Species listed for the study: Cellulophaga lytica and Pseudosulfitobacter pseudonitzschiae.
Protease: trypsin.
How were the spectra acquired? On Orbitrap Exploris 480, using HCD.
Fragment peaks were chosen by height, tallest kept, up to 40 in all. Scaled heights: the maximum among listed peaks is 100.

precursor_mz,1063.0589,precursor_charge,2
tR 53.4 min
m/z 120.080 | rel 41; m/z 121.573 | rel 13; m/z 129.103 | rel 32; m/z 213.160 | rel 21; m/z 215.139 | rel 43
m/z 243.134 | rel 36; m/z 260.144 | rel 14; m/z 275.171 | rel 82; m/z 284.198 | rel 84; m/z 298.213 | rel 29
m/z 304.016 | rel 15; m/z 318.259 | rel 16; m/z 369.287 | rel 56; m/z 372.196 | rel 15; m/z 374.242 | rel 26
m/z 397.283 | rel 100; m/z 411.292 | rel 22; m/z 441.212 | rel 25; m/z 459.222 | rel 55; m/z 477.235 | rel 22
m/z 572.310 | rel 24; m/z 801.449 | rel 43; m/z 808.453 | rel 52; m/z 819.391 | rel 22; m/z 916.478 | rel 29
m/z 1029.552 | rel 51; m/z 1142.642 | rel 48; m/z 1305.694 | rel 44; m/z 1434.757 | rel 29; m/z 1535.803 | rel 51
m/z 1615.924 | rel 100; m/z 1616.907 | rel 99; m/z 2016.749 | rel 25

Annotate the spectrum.
120.08	F immonium
213.16	internal LV
215.14	a2
243.13	b2
275.17	y2
372.20	b3-18
374.24	y3
459.22	b4-18
477.24	b4
572.31	b5-18
801.45	y7
916.48	y8
1029.55	y9
1142.64	y10
1305.69	y11
1434.76	y12
1535.80	y13

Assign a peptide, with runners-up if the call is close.
EIFSITEYIIDGEQLVKQ
Confidence in the match: very high

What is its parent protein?
Uncharacterized protein (Celly_3061, F0RDD6, Cellulophaga lytica), residues 129 to 146.

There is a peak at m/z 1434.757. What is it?
The m/z 1434.757 peak is y12, meaning the last 12 residues (EYIIDGEQLVKQ), charge 1+.

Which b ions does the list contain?
b2 and b4.

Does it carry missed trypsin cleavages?
1, on the C-terminal side of K17.